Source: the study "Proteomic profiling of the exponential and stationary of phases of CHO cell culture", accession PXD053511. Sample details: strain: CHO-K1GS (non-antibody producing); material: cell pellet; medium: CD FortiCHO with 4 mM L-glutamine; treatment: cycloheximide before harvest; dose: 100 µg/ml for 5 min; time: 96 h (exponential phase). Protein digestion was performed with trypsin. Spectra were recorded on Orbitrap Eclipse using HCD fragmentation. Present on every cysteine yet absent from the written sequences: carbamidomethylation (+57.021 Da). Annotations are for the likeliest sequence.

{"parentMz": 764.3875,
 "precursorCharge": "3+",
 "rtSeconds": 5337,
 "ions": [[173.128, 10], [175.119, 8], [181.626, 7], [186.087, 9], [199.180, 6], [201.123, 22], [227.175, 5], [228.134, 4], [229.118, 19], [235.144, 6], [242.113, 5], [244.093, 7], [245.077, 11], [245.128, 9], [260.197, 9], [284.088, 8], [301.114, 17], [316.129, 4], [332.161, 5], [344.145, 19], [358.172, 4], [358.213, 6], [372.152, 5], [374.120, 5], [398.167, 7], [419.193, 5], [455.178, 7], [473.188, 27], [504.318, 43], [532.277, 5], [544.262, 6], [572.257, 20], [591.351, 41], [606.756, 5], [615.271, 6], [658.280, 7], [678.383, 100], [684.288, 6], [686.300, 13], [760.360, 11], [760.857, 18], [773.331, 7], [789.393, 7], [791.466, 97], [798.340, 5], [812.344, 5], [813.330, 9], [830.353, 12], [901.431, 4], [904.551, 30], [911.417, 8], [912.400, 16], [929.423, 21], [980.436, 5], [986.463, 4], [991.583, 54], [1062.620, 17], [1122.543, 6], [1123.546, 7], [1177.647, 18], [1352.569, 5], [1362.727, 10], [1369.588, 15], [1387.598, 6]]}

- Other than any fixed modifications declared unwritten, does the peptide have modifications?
  Modifications to report: none.

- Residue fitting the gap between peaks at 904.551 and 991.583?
  With a residue mass of 87.032, serine (S) matches the gap of 87.032.

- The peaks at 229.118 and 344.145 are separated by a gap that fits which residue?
  The match is aspartate (D): gap 115.027, residue mass 115.027.

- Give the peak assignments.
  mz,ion
260.197,y2
504.318,y4
591.351,y5
678.383,y6
791.466,y7
904.551,y8
991.583,y9
1062.620,y10
1177.647,y11
1362.727,y13
229.118,b2
344.145,b3
473.188,b4
572.257,b5
686.300,b6
773.331,b7
830.353,b8
929.423,b9
1387.598,b14
455.178,b4-18
812.344,b8-18
813.330,b8-17
911.417,b9-18
912.400,b9-17
1369.588,b14-18
201.123,a2
544.262,a5
901.431,a9
186.087,internal GQ
199.180,internal LL-28
227.175,internal LL
244.093,internal QD
245.077,internal ED
245.128,internal PF
301.114,internal GQD
332.161,internal SPF
358.172,internal VNSG
358.213,internal PFI
372.152,internal GQDA
374.120,internal EDE
419.193,internal SSPF

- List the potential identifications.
  VEDEVNSGVGQDASLLSSPFIK
Conf.: 99%

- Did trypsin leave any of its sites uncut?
  There are none.

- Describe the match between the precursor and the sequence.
  With a calculated m/z of 764.3849, the error comes to +3.4 ppm.

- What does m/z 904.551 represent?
  The signal at m/z 904.551 is annotated y8: the last 8 residues (LLSSPFIK), charge 1+.

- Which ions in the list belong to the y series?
  y2, y4, y5, y6, y7, y8, y9, y10, y11 and y13.